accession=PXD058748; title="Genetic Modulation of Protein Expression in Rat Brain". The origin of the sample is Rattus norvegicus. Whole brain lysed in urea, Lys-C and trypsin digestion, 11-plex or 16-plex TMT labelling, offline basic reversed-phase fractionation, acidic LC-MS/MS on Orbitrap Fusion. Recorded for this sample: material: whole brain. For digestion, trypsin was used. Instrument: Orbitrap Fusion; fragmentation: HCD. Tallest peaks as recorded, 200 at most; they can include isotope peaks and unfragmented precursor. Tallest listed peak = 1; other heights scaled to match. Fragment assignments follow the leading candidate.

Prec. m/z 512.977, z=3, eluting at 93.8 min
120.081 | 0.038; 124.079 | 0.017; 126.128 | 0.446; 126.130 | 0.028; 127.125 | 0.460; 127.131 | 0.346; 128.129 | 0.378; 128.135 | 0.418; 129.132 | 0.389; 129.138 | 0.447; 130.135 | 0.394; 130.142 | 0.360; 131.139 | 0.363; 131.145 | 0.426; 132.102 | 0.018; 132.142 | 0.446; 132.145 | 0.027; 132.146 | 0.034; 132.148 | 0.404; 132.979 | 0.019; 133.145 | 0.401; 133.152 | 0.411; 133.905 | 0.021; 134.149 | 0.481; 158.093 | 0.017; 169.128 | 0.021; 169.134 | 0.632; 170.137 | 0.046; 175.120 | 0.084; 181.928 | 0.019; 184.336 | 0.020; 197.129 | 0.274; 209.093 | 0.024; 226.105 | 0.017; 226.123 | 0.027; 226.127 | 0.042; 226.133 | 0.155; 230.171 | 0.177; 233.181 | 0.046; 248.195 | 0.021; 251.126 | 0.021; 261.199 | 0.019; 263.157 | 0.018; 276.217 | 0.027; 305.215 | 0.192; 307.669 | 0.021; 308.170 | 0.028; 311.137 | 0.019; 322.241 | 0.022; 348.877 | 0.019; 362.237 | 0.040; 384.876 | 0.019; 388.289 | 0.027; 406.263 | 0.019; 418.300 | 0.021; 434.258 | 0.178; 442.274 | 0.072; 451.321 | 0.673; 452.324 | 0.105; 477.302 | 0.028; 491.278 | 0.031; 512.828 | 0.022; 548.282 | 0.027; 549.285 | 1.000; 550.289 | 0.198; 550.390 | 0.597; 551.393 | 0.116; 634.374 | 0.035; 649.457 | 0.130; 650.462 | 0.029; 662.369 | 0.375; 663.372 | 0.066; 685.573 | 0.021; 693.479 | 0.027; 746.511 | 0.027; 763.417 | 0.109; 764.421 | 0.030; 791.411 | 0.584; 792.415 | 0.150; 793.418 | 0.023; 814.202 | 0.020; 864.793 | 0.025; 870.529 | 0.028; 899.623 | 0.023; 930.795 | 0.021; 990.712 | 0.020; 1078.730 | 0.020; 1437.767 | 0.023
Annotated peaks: 126.128 is reporter ion, 126.130 is reporter ion, 127.125 is reporter ion, 127.131 is reporter ion, 128.129 is reporter ion, 128.135 is reporter ion, 129.132 is reporter ion, 129.138 is reporter ion, 130.135 is reporter ion, 130.142 is reporter ion, 131.139 is reporter ion, 131.145 is reporter ion, 132.142 is reporter ion, 132.145 is reporter ion, 132.146 is reporter ion, 132.148 is reporter ion, 133.145 is reporter ion, 133.152 is reporter ion, 134.149 is reporter ion, 169.134 is PV-28 internal, 170.137 is PV-28 internal isotope, 197.129 is PV internal, 305.215 is whole tag, 406.263 is a1, 434.258 is b1, 451.321 is y1, 452.324 is y1 isotope, 549.285 is b2, 550.289 is b2 isotope, 550.390 is y2, 551.393 is y2 isotope, 634.374 is a3, 649.457 is y3, 650.462 is y3 isotope, 662.369 is b3, 663.372 is b3 isotope, 746.511 is y4, 763.417 is a4, 764.421 is a4 isotope, 791.411 is b4, 792.415 is b4 isotope, 793.418 is b4 2nd isotope
ID: [TMTpro]-EDLEPVVK[TMTpro] (99%)
Modified residues: a TMTpro tag on the N-terminus and a TMTpro tag on K8; Elemental formula: C57[13C]14H119N11[15N]4O21; Monoisotopic mass: 1535.9056 Da; Protein match: Rab proteins geranylgeranyltransferase component A (Chml, A0A8I6AAJ7); Protein's organism: Rattus norvegicus; Neutral mass: 1535.909 Da; Order taken from the database: none